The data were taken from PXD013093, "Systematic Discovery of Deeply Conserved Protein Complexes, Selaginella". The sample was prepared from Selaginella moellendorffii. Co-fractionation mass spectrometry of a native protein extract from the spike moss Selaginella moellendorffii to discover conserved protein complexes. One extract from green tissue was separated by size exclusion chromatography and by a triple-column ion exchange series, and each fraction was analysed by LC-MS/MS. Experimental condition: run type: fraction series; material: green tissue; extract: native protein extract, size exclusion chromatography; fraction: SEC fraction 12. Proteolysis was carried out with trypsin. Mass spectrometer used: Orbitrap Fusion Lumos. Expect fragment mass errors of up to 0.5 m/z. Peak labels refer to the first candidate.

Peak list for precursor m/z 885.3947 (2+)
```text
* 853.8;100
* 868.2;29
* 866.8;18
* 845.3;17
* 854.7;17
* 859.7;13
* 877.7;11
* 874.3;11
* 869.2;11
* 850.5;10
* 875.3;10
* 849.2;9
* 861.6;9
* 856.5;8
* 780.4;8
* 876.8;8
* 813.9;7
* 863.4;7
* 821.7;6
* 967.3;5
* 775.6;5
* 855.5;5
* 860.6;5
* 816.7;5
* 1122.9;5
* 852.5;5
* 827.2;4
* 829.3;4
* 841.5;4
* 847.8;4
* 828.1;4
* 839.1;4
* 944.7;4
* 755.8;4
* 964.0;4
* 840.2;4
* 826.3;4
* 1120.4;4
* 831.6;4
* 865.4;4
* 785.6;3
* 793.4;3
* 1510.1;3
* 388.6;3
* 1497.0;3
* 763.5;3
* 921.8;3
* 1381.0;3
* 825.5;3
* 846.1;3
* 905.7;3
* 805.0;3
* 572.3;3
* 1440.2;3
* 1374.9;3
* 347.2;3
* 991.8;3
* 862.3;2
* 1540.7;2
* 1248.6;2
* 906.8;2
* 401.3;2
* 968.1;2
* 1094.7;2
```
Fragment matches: 572.3 -> y5-H2O | 775.6 -> y7 | 849.2 -> b8-NH3 | 967.3 -> a9
Candidates:
* M[+15.9949]NAM[+15.9949]NNASENASDLKK (60%)